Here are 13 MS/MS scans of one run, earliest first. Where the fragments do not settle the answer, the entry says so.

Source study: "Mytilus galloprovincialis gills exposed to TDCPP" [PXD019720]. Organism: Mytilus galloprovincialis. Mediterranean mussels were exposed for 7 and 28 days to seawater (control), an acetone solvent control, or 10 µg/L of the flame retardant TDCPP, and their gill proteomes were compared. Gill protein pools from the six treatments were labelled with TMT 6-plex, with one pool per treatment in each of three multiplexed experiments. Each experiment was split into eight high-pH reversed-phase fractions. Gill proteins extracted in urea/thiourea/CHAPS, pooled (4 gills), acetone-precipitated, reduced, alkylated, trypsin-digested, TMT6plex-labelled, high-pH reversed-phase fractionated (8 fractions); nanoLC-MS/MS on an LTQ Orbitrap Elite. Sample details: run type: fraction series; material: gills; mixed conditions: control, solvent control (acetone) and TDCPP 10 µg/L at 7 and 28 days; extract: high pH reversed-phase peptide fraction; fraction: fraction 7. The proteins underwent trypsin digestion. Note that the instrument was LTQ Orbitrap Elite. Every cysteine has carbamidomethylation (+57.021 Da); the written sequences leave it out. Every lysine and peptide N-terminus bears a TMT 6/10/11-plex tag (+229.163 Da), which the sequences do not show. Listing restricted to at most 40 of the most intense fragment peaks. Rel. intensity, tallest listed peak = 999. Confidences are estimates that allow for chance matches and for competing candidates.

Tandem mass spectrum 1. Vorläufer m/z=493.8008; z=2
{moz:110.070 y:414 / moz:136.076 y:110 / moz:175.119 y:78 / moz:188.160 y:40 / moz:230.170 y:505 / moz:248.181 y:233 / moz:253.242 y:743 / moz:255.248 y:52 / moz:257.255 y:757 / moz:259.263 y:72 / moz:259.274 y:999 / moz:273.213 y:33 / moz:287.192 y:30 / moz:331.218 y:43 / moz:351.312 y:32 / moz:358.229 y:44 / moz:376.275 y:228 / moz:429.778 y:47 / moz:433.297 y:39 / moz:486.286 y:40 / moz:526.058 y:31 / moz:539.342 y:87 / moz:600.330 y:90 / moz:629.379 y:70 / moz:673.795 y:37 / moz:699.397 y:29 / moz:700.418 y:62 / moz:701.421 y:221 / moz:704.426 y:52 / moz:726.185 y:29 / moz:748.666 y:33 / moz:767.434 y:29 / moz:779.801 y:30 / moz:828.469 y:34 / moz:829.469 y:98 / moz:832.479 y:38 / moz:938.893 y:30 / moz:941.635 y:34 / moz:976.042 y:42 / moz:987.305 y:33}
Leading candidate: GAGANVLR (90%)
Assigned peaks: 175.12: y1, 629.38: y6, 700.42: y7, 287.19: b1, 358.23: b2, 486.29: b4, 600.33: b5, 699.40: b6, 230.17: intact tag

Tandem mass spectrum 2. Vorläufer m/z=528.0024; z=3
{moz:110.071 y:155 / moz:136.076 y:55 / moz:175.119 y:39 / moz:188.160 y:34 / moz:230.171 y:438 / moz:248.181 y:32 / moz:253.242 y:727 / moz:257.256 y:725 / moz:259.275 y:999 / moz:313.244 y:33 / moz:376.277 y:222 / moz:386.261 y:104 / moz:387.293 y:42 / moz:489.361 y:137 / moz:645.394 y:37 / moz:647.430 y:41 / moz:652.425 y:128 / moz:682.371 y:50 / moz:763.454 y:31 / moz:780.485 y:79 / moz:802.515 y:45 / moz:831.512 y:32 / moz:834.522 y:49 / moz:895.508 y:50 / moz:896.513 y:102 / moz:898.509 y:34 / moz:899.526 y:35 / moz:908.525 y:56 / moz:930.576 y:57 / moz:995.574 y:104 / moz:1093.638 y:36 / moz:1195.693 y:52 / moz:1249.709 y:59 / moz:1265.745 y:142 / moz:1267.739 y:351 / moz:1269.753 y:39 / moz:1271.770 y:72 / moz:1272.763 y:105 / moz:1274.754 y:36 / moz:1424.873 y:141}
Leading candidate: KSQQYLK (99%)
Assigned peaks: 376.28: y1, 489.36: y2, 652.43: y3, 780.49: y4, 908.53: y5, 995.57: y6, 802.52: b3, 930.58: b4, 1093.64: b5, 763.45: y4-NH3, 136.08: Y immonium, 230.17: intact tag

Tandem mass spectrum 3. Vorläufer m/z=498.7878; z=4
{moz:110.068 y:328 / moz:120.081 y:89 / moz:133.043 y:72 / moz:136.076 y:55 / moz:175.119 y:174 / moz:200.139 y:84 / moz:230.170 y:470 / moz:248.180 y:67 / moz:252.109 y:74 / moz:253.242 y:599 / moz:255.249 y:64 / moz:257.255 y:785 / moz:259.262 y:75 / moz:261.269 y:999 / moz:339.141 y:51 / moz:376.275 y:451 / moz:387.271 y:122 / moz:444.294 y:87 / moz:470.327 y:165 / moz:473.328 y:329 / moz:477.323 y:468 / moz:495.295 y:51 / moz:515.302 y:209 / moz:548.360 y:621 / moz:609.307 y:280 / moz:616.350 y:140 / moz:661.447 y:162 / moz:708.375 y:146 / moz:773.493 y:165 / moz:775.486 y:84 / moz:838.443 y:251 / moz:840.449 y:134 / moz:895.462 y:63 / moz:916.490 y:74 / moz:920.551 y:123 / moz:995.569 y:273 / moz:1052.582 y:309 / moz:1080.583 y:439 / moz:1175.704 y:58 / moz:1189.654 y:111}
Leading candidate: AKDFCHNIATK (99%)
Assigned peaks: 376.28: y1, 477.32: y2, 548.36: y3, 661.45: y4, 775.49: y5, 773.49: b3, 920.55: b4, 1080.58: b5, 120.08: F immonium, 133.04: C(cam) immonium, 230.17: intact tag

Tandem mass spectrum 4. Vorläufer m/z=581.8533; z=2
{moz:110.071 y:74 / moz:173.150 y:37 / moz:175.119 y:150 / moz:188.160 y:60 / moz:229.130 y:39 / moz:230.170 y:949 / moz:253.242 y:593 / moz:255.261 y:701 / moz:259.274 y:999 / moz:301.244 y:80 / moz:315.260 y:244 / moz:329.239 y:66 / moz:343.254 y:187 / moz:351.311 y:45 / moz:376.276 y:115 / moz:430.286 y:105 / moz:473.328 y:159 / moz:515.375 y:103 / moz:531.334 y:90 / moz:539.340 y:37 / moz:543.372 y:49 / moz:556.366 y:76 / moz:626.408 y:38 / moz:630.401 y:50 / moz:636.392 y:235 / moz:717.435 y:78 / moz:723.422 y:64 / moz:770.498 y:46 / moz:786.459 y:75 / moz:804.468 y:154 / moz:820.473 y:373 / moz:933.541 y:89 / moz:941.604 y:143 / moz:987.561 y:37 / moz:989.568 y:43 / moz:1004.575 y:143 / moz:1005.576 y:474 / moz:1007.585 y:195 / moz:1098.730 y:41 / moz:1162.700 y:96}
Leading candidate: LSTVSSLAR (99%)
Assigned peaks: 175.12: y1, 343.25: b1, 430.29: b2, 531.33: b3, 630.40: b4, 717.44: b5, 804.47: b6, 229.13: y2-NH3, 786.46: b6-H2O, 315.26: a1, 1162.70: prec, 230.17: intact tag

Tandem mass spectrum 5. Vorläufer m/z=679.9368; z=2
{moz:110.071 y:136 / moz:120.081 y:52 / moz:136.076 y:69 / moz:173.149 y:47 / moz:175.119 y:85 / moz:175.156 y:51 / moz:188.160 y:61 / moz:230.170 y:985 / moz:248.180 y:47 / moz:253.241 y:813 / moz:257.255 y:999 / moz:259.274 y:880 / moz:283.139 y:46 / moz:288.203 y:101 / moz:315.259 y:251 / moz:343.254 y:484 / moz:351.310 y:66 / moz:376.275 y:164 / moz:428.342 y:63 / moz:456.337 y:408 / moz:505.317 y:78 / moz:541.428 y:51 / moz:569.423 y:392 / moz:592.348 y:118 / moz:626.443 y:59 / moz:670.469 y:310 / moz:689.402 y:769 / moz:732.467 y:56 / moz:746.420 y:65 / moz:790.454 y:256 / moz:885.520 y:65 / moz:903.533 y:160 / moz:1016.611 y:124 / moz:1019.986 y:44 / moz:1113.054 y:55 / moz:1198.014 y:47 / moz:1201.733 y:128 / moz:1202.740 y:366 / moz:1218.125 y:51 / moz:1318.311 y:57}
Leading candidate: LLLTPSEK (99%)
Assigned peaks: 376.28: y1, 505.32: y2, 592.35: y3, 689.40: y4, 790.45: y5, 903.53: y6, 1016.61: y7, 343.25: b1, 456.34: b2, 569.42: b3, 670.47: b4, 885.52: y6-H2O, 315.26: a1, 428.34: a2, 541.43: a3, 230.17: intact tag

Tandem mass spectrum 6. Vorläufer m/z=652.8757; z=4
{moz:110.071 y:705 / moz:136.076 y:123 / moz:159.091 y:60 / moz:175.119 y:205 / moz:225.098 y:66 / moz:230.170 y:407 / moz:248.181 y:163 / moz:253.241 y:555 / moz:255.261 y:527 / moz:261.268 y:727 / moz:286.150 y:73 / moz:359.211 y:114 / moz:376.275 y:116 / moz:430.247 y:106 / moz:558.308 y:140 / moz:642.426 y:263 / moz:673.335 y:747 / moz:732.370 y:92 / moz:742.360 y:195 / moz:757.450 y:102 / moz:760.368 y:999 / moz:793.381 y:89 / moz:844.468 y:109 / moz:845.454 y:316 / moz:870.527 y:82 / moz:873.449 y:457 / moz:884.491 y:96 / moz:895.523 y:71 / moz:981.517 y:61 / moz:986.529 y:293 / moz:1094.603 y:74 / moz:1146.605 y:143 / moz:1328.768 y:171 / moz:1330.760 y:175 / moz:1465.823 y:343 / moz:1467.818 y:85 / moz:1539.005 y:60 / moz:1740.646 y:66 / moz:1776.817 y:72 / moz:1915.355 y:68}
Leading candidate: EAQDSILHSGNKLDLLLQR (99%)
Assigned peaks: 175.12: y1, 642.43: y5, 757.45: y6, 870.53: y7, 359.21: b1, 430.25: b2, 558.31: b3, 673.34: b4, 760.37: b5, 873.45: b6, 986.53: b7, 286.15: y2-NH3, 742.36: b5-H2O, 732.37: a5, 845.45: a6, 225.10: int. HS, 110.07: H immonium, 230.17: intact tag

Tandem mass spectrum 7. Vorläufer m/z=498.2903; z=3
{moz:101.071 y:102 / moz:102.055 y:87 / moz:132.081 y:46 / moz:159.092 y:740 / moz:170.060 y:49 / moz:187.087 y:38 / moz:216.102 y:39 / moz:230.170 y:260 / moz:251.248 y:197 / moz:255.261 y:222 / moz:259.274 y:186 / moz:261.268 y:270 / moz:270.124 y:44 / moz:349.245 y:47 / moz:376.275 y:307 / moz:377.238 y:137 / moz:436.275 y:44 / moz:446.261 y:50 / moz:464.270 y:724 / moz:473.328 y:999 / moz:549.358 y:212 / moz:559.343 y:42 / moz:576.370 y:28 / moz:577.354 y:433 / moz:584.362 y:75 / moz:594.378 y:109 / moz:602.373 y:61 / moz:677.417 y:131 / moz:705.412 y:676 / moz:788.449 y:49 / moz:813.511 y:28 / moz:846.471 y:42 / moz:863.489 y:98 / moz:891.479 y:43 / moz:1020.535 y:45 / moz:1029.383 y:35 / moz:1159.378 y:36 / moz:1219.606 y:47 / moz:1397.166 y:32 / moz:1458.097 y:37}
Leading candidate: FSIQWEPK (99%)
Assigned peaks: 376.28: y1, 473.33: y2, 602.37: y3, 788.45: y4, 377.24: b1, 464.27: b2, 577.35: b3, 705.41: b4, 1020.54: b6, 584.36: y3-H2O, 446.26: b2-H2O, 559.34: b3-H2O, 349.25: a1, 436.28: a2, 549.36: a3, 677.42: a4, 101.07: Q immonium, 102.06: E immonium, 159.09: W immonium, 230.17: intact tag

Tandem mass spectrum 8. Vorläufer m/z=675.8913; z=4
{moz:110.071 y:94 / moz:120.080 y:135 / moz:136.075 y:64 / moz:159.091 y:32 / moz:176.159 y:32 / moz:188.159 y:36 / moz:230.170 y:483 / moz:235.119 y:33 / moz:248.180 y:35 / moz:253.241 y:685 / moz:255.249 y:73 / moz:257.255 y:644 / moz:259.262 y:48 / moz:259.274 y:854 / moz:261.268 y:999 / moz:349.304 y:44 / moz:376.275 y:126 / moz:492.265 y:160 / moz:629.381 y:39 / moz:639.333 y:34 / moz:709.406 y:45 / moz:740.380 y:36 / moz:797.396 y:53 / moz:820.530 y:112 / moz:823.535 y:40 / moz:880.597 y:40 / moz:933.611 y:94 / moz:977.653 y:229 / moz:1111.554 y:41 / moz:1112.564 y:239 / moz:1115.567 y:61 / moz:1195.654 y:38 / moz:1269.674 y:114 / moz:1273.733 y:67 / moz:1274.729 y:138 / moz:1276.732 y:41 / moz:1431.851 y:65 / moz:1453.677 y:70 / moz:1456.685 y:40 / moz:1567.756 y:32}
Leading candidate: FDFTGKDPEDLPFKK (99%)
Assigned peaks: 376.28: y1, 880.60: y3, 977.65: y4, 1431.85: y8, 492.27: b2, 639.33: b3, 740.38: b4, 797.40: b5, 1269.67: b7, 120.08: F immonium, 230.17: intact tag

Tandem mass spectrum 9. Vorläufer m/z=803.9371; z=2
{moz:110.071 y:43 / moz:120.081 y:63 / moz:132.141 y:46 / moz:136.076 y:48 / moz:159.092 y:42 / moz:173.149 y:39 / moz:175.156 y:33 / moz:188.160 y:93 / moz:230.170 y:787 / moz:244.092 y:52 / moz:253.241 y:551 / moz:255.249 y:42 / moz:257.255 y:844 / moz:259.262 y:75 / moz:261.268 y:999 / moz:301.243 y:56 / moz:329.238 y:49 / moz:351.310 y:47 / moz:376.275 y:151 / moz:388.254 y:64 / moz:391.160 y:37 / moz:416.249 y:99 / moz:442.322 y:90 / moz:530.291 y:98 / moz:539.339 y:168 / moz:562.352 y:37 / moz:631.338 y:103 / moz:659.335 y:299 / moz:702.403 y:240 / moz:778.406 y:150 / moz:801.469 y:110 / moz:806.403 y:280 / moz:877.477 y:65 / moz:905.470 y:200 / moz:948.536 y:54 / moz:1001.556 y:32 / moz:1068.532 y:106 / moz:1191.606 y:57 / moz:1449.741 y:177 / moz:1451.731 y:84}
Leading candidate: WNEFVYYK (99%)
Assigned peaks: 376.28: y1, 539.34: y2, 702.40: y3, 801.47: y4, 948.54: y5, 416.25: b1, 530.29: b2, 659.34: b3, 806.40: b4, 905.47: b5, 1068.53: b6, 388.25: a1, 631.34: a3, 778.41: a4, 877.48: a5, 391.16: int. NEF, 120.08: F immonium, 136.08: Y immonium, 159.09: W immonium, 230.17: intact tag

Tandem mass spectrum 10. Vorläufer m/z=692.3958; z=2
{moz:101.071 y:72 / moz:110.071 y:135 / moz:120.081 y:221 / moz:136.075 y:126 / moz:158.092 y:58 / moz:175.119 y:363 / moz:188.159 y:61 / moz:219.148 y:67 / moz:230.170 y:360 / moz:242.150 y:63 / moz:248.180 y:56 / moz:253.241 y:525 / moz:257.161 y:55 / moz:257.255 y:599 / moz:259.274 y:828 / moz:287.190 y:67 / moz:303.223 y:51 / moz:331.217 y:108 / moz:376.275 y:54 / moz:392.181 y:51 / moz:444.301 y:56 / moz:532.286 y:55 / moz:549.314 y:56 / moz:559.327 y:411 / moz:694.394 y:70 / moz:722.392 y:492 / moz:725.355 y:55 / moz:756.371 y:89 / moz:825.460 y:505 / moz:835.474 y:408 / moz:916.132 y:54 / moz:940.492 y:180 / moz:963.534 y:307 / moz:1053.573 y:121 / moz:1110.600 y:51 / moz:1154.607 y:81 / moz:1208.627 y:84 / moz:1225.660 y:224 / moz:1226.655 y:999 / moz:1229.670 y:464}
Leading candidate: TLDYLQFVR (99%)
Assigned peaks: 175.12: y1, 549.31: y4, 825.46: y6, 940.49: y7, 1053.57: y8, 331.22: b1, 444.30: b2, 559.33: b3, 722.39: b4, 835.47: b5, 963.53: b6, 1110.60: b7, 158.09: y1-NH3, 257.16: y2-NH3, 532.29: y4-NH3, 303.22: a1, 694.39: a4, 242.15: int. LQ, 392.18: int. LDY, 101.07: Q immonium, 120.08: F immonium, 136.08: Y immonium, 230.17: intact tag

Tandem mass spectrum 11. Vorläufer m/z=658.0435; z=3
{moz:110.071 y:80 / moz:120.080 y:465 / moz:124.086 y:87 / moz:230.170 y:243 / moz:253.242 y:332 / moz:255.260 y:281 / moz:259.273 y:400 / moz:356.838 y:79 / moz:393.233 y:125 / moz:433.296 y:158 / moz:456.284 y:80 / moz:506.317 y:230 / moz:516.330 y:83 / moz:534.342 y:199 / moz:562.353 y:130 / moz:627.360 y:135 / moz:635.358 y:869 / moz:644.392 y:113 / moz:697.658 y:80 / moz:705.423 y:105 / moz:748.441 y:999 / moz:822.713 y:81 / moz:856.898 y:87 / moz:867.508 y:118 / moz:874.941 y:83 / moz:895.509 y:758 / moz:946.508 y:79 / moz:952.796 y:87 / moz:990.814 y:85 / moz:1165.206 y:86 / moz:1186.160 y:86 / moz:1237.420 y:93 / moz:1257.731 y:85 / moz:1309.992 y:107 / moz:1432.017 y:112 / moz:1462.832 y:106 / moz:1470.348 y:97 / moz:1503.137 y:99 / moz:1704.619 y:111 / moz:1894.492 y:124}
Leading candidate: YIELFLNSTQTGK (99%)
Assigned peaks: 433.30: y2, 534.34: y3, 393.23: b1, 506.32: b2, 635.36: b3, 748.44: b4, 895.51: b5, 516.33: y3-H2O, 644.39: y4-H2O, 946.51: y7-H2O, 120.08: F immonium, 230.17: intact tag

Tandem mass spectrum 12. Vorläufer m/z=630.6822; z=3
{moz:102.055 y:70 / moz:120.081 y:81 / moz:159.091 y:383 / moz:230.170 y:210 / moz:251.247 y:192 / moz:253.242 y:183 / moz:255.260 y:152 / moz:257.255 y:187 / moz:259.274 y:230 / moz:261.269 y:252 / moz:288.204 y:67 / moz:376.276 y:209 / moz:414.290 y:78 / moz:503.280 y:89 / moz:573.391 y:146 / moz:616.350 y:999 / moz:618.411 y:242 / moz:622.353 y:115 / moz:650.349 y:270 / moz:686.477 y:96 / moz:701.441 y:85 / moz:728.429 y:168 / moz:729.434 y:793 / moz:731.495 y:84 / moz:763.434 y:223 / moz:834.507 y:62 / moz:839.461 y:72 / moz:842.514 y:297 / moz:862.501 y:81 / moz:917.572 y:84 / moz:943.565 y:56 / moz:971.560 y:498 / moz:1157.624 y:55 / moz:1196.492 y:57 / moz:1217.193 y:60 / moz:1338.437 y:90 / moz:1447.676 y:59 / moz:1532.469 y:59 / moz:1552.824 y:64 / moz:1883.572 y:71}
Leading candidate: WSFLVGDQPLTEIR (90%)
Assigned peaks: 288.20: y2, 728.43: y6, 503.28: b2, 650.35: b3, 763.43: b4, 862.50: b5, 839.46: y7-NH3, 622.35: a3, 834.51: a5, 102.06: E immonium, 120.08: F immonium, 159.09: W immonium, 230.17: intact tag

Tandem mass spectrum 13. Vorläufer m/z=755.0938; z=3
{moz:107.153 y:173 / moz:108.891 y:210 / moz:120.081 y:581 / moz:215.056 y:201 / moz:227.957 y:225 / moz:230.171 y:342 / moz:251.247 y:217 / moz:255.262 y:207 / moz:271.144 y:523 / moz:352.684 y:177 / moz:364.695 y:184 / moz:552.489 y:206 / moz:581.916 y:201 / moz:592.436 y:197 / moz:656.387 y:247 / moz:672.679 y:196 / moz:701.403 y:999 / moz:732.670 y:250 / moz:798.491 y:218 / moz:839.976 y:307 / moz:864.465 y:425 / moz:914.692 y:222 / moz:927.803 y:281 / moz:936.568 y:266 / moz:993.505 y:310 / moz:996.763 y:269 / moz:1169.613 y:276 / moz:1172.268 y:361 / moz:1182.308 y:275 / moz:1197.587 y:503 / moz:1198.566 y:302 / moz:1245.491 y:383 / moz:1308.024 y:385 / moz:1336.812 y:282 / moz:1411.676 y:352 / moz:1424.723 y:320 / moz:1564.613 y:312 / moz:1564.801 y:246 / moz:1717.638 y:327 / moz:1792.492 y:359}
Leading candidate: LGVSDYFGEIALILDRPR (60%)
Assigned peaks: 656.39: y5, 701.40: b5, 864.47: b6, 1197.59: b9, 936.57: y8-NH3, 993.51: b7-H2O, 120.08: F immonium, 230.17: intact tag